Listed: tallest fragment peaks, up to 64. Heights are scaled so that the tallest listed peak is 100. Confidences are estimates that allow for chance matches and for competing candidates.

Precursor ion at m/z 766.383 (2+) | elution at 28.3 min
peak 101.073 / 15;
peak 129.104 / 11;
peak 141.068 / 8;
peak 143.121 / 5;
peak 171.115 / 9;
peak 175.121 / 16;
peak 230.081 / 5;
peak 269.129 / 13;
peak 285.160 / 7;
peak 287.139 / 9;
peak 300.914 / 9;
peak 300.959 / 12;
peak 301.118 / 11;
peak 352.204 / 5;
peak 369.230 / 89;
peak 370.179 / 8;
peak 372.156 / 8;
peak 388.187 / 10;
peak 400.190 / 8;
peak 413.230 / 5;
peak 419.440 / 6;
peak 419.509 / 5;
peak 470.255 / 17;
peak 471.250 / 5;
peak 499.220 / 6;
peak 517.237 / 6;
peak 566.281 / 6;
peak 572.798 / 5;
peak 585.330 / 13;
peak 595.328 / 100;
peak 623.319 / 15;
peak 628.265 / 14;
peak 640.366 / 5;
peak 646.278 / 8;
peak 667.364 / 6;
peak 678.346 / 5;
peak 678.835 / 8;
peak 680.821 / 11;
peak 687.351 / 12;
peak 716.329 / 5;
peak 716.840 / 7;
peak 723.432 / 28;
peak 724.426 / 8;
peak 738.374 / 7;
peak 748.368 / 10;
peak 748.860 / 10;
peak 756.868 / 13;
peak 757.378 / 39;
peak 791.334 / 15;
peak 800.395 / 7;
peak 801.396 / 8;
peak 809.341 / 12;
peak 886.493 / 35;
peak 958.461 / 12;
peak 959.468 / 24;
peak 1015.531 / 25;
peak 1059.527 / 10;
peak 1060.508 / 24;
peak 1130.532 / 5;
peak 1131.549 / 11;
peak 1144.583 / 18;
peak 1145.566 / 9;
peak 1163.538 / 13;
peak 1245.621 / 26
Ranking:
#1 GTQTEEYKPEPPR, probability 0.99
PTMs: none; Formula: C66H102N18O24; Theoretical neutral mass: 1530.7314 Da; Share of listed intensity explained: 63%; Protein match: Serine protease (CNY62_05420, A0A1D2LMJ5); Position in protein: 21-33; Taxon: Brochothrix thermosphacta; Neutral mass: 1530.751 Da
Fragment matches: 101.073 -> immonium Q; 141.068 -> b2-H2O; 175.121 -> y1; 269.129 -> b3-H2O; 287.139 -> b3; 352.204 -> y3-NH3; 369.230 -> y3; 370.179 -> b4-H2O; 388.187 -> b4; 499.220 -> b5-H2O; 517.237 -> b5; 572.798 -> y9²⁺; 595.328 -> y5; 623.319 -> y10²⁺; 628.265 -> b6-H2O; 646.278 -> b6; 678.346 -> y11-H2O²⁺; 678.835 -> y11-NH3²⁺; 687.351 -> y11²⁺; 723.432 -> y6; 757.378 -> p-H2O²⁺; 791.334 -> b7-H2O; 809.341 -> b7; 886.493 -> y7; 1015.531 -> y8; 1144.583 -> y9; 1163.538 -> b10; 1245.621 -> y10

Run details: Recorded for this sample: material: bacterial cells; medium: meat simulation medium; time: exponential growth phase. Digestion protease: trypsin. MS2 spectra: HCD, acquired on Q Exactive HF-X.